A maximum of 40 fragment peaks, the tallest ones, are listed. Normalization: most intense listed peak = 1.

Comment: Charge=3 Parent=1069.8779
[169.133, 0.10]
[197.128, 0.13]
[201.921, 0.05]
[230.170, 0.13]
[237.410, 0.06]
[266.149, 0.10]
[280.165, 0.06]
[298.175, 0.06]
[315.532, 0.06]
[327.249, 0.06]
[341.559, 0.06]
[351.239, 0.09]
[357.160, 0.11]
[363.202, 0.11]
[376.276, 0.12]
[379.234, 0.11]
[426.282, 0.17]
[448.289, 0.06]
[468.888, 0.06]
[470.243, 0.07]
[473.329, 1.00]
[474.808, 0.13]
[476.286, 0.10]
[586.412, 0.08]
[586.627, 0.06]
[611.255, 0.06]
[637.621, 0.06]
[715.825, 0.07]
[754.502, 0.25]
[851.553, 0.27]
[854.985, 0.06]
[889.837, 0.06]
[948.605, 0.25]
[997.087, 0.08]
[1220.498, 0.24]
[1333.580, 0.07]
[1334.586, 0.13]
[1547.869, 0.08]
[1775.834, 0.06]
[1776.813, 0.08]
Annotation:
y1	376.28
y2	473.33
y3	586.41
y5	754.50
y6	851.55
y6(2+)	426.28
y7	948.61
y7(2+)	474.81
b10	1220.50
b11	1333.58
b12(2+)	715.83
int PV-CO	169.13
int PV	197.13
int PPA	266.15
int PVT-H2O	280.17
int PVT	298.18
int PVC(cam)	357.16
int PPPA	363.20
int PPAI	379.23
int LPVC(cam)	470.24
int PPPAI	476.29
intact tag	230.17
Likeliest peptide: C(cam)TEEGRWSVDLPVC(cam)LPVTC(cam)PPPAIPK(tmt) (90%)
Chemical formula: C139[13C]4H228N35[15N]O41S3 | Share of listed intensity explained: 75% | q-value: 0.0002

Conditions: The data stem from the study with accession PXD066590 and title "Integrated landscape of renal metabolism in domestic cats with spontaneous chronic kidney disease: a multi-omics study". Sample: Felis catus. Recorded for this sample: material: kidney medulla. Peptides were generated by digestion with trypsin. Instrument of acquisition: Orbitrap Fusion Lumos.